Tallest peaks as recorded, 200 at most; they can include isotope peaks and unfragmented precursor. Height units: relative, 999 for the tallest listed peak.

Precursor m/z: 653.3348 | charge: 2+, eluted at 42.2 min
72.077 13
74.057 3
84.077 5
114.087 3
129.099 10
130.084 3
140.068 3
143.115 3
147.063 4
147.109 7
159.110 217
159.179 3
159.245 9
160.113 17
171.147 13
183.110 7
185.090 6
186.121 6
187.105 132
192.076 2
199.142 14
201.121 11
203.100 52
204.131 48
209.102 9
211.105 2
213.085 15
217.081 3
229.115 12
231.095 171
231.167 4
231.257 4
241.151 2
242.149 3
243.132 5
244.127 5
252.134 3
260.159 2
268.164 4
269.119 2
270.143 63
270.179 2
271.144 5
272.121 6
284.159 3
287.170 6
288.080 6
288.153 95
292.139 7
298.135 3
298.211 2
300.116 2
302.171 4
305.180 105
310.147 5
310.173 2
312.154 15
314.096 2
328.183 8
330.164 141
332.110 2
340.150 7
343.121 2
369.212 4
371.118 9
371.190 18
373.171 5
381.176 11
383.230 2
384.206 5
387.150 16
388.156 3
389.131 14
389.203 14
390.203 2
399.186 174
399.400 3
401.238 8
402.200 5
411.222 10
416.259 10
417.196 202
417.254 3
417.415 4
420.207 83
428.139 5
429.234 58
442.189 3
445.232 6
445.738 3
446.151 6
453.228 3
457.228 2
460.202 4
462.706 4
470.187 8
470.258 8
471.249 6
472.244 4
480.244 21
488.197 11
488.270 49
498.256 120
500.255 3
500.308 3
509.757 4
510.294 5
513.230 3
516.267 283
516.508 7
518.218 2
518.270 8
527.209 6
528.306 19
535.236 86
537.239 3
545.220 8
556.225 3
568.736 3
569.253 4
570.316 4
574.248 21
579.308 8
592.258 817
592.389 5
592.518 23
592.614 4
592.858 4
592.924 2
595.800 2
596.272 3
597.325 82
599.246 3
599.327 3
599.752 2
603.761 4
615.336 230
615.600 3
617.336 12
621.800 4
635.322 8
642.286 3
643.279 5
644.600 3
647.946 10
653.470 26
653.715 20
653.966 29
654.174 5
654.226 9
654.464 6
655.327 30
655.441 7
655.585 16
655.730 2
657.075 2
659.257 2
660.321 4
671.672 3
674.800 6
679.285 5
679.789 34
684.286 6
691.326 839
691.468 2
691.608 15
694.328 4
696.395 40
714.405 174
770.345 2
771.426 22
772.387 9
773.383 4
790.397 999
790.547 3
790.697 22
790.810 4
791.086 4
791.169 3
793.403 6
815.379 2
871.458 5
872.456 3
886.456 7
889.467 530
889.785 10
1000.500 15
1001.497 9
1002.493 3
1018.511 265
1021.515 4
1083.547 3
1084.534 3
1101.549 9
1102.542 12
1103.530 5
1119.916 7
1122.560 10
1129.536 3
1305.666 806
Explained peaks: 159.110 is a2, 160.113 is a2 13C, 187.105 is b2, 199.142 is internal-VV, 204.131 is y2, 217.081 is internal-DT, 260.159 is a3, 270.143 is b3-H2O, 271.144 is b3-H2O 13C, 287.170 is y3-H2O, 288.153 is b3, 298.211 is internal-VVV, 305.180 is y3, 312.154 is internal-VTE-H2O, 314.096 is internal-DDT-H2O, 330.164 is internal-VTE, 332.110 is internal-DDT, 387.150 is internal-VGDD, 388.156 is internal-VGDD 13C, 389.131 is internal-GDDT, 389.203 is a4, 390.203 is a4 13C, 399.186 is b4-H2O, 402.200 is y4-H2O, 417.196 is b4, 420.207 is y4, 429.234 is internal-VTEV, 445.232 is y9 2+, 445.738 is y9 2+ 13C, 488.270 is a5, 498.256 is b5-H2O, 509.757 is y10 2+, 516.267 is b5, 518.218 is y5-NH3, 535.236 is y5, 574.248 is y6-H2O, 592.258 is y6, 597.325 is b6-H2O, 615.336 is b6, 691.326 is y7, 696.395 is b7-H2O, 714.405 is b7, 771.426 is b8, 772.387 is y8-H2O, 790.397 is y8, 871.458 is y9-H2O, 872.456 is y9-H2O 13C, 886.456 is b9, 889.467 is y9, 1000.500 is y10-H2O, 1001.497 is y10-H2O 13C, 1002.493 is y10-H2O 13C2, 1018.511 is y10, 1084.534 is b11-H2O, 1101.549 is y11-H2O, 1102.542 is b11
Candidates:
1. SVTEVVVGDDTGK (very likely)
Monoisotopic mass: 1304.6460 Da; Mass error: +6.9 ppm; Share of listed intensity explained: 76%; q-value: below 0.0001; Species: Cuniculiplasma divulgatum; Residues whose order the peaks leave open: S1-V2, G12-K13

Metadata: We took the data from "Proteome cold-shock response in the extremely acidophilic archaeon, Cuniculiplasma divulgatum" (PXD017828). Source organism: Cuniculiplasma divulgatum. Sample details: strain: S5 (JCM 30642T); material: cells; medium: modified DSMZ medium 88. The proteins had been digested by trypsin.